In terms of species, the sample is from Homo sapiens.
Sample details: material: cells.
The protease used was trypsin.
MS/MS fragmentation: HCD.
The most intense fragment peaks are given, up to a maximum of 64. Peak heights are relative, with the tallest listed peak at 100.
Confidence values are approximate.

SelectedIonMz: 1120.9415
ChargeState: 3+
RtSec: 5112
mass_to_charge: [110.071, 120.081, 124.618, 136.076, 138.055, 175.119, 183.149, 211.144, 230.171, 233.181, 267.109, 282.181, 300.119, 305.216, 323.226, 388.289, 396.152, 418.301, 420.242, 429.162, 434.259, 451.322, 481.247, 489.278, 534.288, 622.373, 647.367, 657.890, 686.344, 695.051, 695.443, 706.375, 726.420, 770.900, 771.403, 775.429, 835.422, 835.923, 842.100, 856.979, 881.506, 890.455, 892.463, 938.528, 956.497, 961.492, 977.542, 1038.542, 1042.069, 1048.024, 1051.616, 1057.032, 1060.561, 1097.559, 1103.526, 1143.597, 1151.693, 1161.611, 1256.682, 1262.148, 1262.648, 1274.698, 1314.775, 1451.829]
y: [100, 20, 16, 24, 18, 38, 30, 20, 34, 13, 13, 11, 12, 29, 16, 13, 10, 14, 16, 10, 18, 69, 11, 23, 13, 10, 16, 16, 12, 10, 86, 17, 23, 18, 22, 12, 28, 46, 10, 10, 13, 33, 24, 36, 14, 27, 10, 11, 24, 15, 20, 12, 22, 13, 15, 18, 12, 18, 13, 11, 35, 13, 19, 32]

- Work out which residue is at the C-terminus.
  The residue is lysine (K).

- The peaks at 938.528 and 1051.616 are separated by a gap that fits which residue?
  The gap is 113.088, which matches leucine or isoleucine (L/I), residue mass 113.084.

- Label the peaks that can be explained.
  y1 = 451.322 | y3 = 695.443 | y5 = 881.506 | y6 = 938.528 | y7 = 1051.616 | b1 = 420.242 | b2 = 534.288 | b3 = 647.367 | b4 = 775.429 | b5 = 890.455 | b6 = 961.492 | b7 = 1060.561 | b8 = 1161.611 | b9 = 1274.698 | b10^2 = 706.375 | b11^2 = 770.900 | b12^2 = 835.422 | b8-H2O = 1143.597 | b9-H2O = 1256.682 | b16-NH3^2 = 1048.024 | b17-NH3^2 = 1097.559 | int. HE = 267.109 | int. HEE = 396.152 | H immonium = 110.071 | F immonium = 120.081 | tag ion = 305.216 | b11^2 isotope = 771.403 | b12^2 isotope = 835.923

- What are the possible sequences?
  [TMTpro]-DNIQDAVTIHEEIQNSVVLGGEPFK[TMTpro] - 99%

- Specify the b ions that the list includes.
  b1, b2, b3, b4, b5, b6, b7, b8, b9, b10, b11 and b12.